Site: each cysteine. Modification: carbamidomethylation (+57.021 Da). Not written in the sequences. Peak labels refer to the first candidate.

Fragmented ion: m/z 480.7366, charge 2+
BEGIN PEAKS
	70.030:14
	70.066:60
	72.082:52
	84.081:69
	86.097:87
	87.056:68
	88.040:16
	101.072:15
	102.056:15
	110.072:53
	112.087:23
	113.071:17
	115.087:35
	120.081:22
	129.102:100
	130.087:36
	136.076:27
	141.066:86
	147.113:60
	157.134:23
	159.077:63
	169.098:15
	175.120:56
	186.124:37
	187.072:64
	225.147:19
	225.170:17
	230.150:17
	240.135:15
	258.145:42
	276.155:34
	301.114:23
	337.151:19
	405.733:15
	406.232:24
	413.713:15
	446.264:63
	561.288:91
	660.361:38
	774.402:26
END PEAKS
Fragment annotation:
ion	m/z
y1-H2O	129.102
y5	561.288
Imm-L/I	86.097
Imm-K-NH3	84.081
Imm-N	87.056
b2	187.072
y4	446.264
a2	159.077
y1	147.113
Imm-V	72.082
y2-H2O	258.145
y6	660.361
y1-NH3	130.087
y2	276.155
y7	774.402
b3	301.114
Imm-D	88.040
Imm-E	102.056
Rank 1: ADNVDGLEK
Match probability: 99%
Next best: -
PTMs: none; Elemental formula: C39H65N11O17; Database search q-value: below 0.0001; Source protein: Lrp/AsnC family transcriptional regulator (OGH68_21075, A0ABY6IBX4); Residues: 108-116; Order not fixed by the main ion series: A1-D2, G6-L7

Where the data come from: Sample origin: Streptomyces peucetius subsp. caesius. The digestion used trypsin. Mass spectrometer Q Exactive HF, fragmentation HCD.